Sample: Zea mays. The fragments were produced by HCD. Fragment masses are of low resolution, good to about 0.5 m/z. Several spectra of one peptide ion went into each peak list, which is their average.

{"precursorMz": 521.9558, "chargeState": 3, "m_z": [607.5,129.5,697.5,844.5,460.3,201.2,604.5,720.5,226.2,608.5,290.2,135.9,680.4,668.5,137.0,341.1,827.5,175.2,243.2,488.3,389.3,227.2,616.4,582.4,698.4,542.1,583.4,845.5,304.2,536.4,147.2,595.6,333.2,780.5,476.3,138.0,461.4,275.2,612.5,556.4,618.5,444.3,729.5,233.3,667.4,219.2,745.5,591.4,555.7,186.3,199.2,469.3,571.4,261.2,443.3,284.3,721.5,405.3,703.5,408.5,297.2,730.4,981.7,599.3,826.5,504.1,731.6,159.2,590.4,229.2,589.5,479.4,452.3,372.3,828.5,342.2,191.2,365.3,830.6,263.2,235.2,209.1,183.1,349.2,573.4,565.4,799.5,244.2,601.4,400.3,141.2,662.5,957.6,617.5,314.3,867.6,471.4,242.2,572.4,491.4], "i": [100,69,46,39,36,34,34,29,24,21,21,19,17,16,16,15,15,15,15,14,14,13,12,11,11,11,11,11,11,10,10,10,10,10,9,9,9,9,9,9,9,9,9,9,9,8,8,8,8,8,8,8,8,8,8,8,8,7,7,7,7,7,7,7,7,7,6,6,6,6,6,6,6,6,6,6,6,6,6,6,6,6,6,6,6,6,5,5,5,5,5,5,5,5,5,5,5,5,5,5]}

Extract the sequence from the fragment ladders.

At charge 3+, a precursor m/z of 521.9558 gives a neutral mass of 1562.846 Da.

Beginning at water plus a proton (19.018), read the y ions from the C-terminus:
y1 147.2: +128.2 = K/Q
y2 275.2: +128.0 = K/Q
y3 389.3: +114.1 = N
y4 460.3: +71.0 = A
y5 607.5: +147.2 = F
y6 720.5: +113.0 = L/I
y7 867.6: +147.1 = F
y8 981.7: +114.1 = N
Gap between the last y ion and the whole peptide (MH+): 582.2 = an unread stretch

b-ion ladder, read starting at the N-terminus, from a single proton (1.007):
b2 229.2: +228.2 = possibly D + L/I, or E + V, or M + P, or N + N (order not shown)
b ion 697.5: +468.3 = an unread stretch
b ion 844.5: +147.0 = F
b ion 957.6: +113.1 = L/I

b 229.2 plus y 981.7 differs from the neutral mass plus two protons by 354.0 = an unread stretch

Sequence with mass gaps: <gap 228.2><gap 354.0>NFLFAN(K/Q)(K/Q). Read L as L or I.

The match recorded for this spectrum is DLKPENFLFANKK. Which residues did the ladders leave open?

Gap 228.2 -> DL (228.111)
Gap 354.0 -> KPE (354.190)
The peptide's calculated mass is 1562.846 Da.

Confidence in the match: 99%
Marked peaks:
- 147.2: y1
- 201.2: a2
- 229.2: b2
- 275.2: y2
- 290.2: y7^3
- 304.2: y5^2
- 372.3: y3-NH3
- 389.3: y3
- 443.3: y4-NH3
- 460.3: y4
- 461.4: y4 M+1
- 479.4: b8^2
- 491.4: y8^2
- 565.4: b5-H2O
- 589.5: y5-H2O
- 590.4: y5-NH3
- 595.6: y10-H2O^2
- 604.5: y10^2
- 607.5: y5
- 608.5: y5 M+1
- 668.5: y11^2
- 697.5: b6
- 698.4: b6 M+1
- 720.5: y6
- 721.5: y6 M+1
- 826.5: b7-H2O
- 844.5: b7
- 845.5: b7 M+1
- 867.6: y7
- 957.6: b8
- 981.7: y8